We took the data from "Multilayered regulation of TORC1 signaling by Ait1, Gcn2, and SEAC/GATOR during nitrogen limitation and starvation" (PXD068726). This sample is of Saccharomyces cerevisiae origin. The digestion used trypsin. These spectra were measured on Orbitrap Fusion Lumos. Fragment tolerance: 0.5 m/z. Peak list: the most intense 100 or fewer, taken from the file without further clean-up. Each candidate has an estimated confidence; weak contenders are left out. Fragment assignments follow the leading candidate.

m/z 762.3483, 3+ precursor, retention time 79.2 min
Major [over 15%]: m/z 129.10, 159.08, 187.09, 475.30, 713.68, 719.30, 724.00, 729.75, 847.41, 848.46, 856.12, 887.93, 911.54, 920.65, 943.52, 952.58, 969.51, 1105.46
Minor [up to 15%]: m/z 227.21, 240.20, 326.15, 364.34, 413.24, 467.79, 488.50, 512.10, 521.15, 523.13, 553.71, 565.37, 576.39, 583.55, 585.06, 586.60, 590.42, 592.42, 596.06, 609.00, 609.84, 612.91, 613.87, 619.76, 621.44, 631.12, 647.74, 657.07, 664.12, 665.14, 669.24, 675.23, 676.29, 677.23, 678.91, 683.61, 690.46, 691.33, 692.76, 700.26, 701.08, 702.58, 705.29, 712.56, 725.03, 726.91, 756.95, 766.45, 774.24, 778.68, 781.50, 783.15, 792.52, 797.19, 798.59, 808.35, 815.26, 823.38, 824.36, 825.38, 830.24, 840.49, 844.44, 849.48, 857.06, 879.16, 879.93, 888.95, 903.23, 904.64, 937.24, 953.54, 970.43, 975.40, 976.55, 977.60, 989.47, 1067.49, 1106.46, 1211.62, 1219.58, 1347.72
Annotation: y(3) at 475.30, y(4) at 590.42, y(6) at 848.46, y(7) at 976.55, y(8) at 1105.46, y(9)++ at 609.84, y(10) at 1347.72, b(7) at 825.38, b(7)++ at 413.24, b(9) at 1067.49, y(15)-H3PO4++ at 937.24, b(7)-NH3 at 808.35, b(7)-H3PO4++ at 364.34, b(8)-H3PO4 at 840.49, b(9)-H3PO4 at 969.51, b(11)-H3PO4 at 1211.62, y(5) or b(12)++ at 719.30, p-H3PO4+++ at 729.75, immonium W at 159.08, y(6) isotope at 849.48, b(9)-H3PO4 isotope at 970.43, y(7) isotope at 977.60, y(8) isotope at 1106.46
Putative peptide: KGESQT[+79.9663]NIEIEKEEDWNR
ID confidence: likely, 70%
Competing matches: KGES[+79.9663]QTNIEIEKEEDWNR (unlikely, 30%)
The site of the modification is ambiguous.
From protein: T-complex protein 1 subunit gamma (CCT3, P39077) | Protein's organism: Saccharomyces cerevisiae